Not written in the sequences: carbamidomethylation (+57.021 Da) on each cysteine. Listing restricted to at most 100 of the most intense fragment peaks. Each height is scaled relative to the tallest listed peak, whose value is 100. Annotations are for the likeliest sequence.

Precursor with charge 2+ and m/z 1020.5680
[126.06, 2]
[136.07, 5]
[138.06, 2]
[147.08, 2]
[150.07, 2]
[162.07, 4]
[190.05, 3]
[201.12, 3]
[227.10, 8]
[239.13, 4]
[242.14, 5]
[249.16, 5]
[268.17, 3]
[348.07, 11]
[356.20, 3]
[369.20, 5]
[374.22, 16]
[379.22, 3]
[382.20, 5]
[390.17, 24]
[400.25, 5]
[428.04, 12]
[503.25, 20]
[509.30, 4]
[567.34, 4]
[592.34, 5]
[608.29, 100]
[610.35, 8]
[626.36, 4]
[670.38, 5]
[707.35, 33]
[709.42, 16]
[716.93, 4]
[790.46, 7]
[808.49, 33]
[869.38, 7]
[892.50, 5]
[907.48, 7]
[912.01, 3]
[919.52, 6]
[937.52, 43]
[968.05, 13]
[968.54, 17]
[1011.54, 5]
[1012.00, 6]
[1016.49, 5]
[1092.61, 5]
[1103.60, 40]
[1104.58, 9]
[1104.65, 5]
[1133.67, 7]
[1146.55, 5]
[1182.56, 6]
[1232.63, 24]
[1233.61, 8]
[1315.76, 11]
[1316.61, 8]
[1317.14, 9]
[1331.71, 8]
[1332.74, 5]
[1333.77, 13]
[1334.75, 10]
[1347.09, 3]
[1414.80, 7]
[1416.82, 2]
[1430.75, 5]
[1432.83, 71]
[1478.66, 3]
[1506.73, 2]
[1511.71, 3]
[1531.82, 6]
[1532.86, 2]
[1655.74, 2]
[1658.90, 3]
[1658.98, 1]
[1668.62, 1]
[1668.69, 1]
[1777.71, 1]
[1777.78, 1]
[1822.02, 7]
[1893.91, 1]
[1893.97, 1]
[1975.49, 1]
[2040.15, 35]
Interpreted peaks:
y2-H2O: 201.12
int(EP): 227.10
y3: 382.20
int(PEYL): 503.25
b5: 509.30
b6-H2O: 592.34
y5: 608.29
b6: 610.35
y6: 707.35
b7: 709.42
b8: 808.49
y8: 907.48
b9-H2O: 919.52
b9: 937.52
precursor-H2O²⁺: 1011.54
y10: 1103.60
b11: 1133.67
y11: 1232.63
b13-H2O: 1315.76
y12: 1331.71
b13: 1333.77
b14-H2O: 1414.80
y13: 1430.75
b14: 1432.83
y14: 1531.82
b16: 1658.90
b17: 1822.02
Hits:
- IQPAVTVVEPVTVVPEYLS 99%
Modifications: none | Error: +1.2 ppm | Matched intensity: 60% | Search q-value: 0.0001

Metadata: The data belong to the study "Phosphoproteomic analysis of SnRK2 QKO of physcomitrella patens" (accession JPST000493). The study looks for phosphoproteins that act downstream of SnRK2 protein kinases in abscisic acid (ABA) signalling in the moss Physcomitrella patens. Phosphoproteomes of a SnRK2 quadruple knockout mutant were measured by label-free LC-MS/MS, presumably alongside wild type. Sample conditions: organism: Physcomitrella patens. The proteins had been digested by trypsin. The experiment used TripleTOF 5600 as its mass spectrometer.